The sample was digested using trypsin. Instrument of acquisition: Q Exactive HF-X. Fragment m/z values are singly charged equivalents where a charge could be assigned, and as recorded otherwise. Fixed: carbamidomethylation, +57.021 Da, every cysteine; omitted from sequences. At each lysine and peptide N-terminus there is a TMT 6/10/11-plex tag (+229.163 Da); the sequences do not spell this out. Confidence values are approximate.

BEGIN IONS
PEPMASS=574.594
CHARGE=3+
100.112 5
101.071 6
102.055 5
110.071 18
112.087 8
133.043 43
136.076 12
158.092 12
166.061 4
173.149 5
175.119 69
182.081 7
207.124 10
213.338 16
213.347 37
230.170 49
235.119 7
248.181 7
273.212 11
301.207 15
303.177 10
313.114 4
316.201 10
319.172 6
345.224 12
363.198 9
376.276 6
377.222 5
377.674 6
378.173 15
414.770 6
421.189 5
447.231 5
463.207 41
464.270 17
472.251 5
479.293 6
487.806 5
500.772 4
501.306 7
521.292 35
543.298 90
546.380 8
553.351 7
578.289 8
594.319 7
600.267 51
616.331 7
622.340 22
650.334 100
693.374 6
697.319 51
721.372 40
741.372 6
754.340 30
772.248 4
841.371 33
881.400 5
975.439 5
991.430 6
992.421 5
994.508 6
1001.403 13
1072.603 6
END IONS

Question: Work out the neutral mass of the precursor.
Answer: Computed: 1720.760 Da. Method: (m/z − 1.00728) × 3.

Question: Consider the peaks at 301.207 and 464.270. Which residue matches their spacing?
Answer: The residue mass of tyrosine (Y) is 163.063, which matches the gap of 163.063.

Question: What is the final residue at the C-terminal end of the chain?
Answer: Arginine, symbol R.

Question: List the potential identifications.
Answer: AYGEACSGPHCQR
Match confidence: confident

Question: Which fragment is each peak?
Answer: y1 at 175.119, y2 at 303.177, y3 at 463.207, y4 at 600.267, y5 at 697.319, y6 at 754.340, y6 2+ at 377.674, y7 at 841.371, y7 2+ at 421.189, y8 at 1001.403, b1 at 301.207, b2 at 464.270, b3 at 521.292, b4 at 650.334, b5 at 721.372, b6 at 881.400, y1-NH3 at 158.092, a1 at 273.212, a4 at 622.340, a5 at 693.374, PH-CO internal at 207.124, PH internal at 235.119, Imm-Q at 101.071, Imm-E at 102.055, Imm-H at 110.071, Imm-R-NH3 at 112.087, Imm-C(cam) at 133.043, Imm-Y at 136.076, tag ion at 230.170

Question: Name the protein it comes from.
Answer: GDNF family receptor alpha-3 (GFRA3, O60609), residues 181 to 193.

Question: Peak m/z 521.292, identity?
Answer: m/z 521.292 = b3; the first 3 residues (AYG), charge 1+.

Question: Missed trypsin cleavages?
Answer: None.